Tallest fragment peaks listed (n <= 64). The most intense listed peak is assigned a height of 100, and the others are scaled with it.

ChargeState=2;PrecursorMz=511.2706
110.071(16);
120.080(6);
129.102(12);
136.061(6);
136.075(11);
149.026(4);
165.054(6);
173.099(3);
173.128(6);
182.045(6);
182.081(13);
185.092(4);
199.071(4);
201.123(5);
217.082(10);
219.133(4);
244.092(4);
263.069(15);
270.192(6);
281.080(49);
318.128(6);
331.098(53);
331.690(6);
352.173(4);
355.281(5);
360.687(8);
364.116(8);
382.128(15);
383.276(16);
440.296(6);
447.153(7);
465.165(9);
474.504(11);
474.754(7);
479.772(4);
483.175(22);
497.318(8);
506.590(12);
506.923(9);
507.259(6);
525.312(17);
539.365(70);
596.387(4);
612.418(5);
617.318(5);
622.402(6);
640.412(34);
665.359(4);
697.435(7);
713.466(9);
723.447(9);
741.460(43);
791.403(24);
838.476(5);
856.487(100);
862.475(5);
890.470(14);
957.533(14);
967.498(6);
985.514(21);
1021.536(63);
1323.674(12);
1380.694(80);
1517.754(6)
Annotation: 281.080 [y(2)], 382.128 [y(3)], 483.175 [y(4)], 270.192 [b(2)], 383.276 [b(3)], 440.296 [b(4)], 539.365 [b(5)], 640.412 [b(6)], 741.460 [b(7)], 856.487 [b(8)], 217.082 [y(2)-CH4SO], 263.069 [y(2)-H2O], 318.128 [y(3)-CH4SO], 364.116 [y(3)-H2O], 465.165 [y(4)-H2O], 622.402 [b(6)-H2O], 723.447 [b(7)-H2O], 838.476 [b(8)-H2O], 355.281 [a(3)], 612.418 [a(6)], 713.466 [a(7)], 1021.536 [p], 173.128 [int VT-CO], 201.123 [int VT]
Ranked matches:
1. RLIGVTTDM(+15.99) | very high
Molecular formula: C42H76N12O15S
Matched intensity: 53%
Bonds covered: 7 of 8
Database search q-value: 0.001
Observed mass: 1020.527 Da

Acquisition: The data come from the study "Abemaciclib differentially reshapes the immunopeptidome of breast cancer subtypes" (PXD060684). Sample: Homo sapiens. Conditions of this sample: strain: CAMA-1; material: cell line; health: breast adenocarcinoma (HR+); treatment: abemaciclib. The peptides were not produced by a protease digestion step. Mass spectrometer: LTQ FT.